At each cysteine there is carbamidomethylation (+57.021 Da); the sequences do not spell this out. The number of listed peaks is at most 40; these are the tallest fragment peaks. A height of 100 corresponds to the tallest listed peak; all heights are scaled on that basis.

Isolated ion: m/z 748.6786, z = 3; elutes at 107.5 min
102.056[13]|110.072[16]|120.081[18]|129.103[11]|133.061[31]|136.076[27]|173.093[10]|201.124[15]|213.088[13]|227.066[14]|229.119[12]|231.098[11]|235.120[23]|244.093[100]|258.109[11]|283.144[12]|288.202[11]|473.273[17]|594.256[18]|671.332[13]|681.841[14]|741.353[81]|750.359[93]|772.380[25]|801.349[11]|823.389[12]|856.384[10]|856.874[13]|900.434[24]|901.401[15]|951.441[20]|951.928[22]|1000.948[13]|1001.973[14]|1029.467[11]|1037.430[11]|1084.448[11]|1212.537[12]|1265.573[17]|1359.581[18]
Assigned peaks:
ion	m/z
y5	473.273
y10	1084.448
y12 +FQ	1359.581
y14^2 +EI	801.349
y17^2 +TAQ	951.441
y18^2 +V	1000.948
b2 +DQ	244.093
y1-H2O	129.103
y2-NH3	201.124
y15-H2O^2	856.384
y15-NH3^2	856.874
b2-NH3	227.066
Imm-E	102.056
Imm-H	110.072
Imm-F	120.081
Ranking:
  DQVTAQEIFQDN[Deamidated]HEDGPTAK (confidence 0.85)
Molecular formula: C94H142N26O38
Mass error: +7.2 ppm
Bond coverage: 6 of 19
Protein: X-ray repair cross-complementing protein 5 (XRCC5, P13010)
Taxon: Homo sapiens
Neutral mass: 2243.014 Da

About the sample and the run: The sample derives from Homo sapiens. Sample conditions: material: prostate tissue (FFPE radical prostatectomy); extract: whole cell protein extract, SAX fractionated; method: Super-SILAC spike-in reference, Q Exactive. The proteins had been digested by trypsin. Fragmentation used: HCD.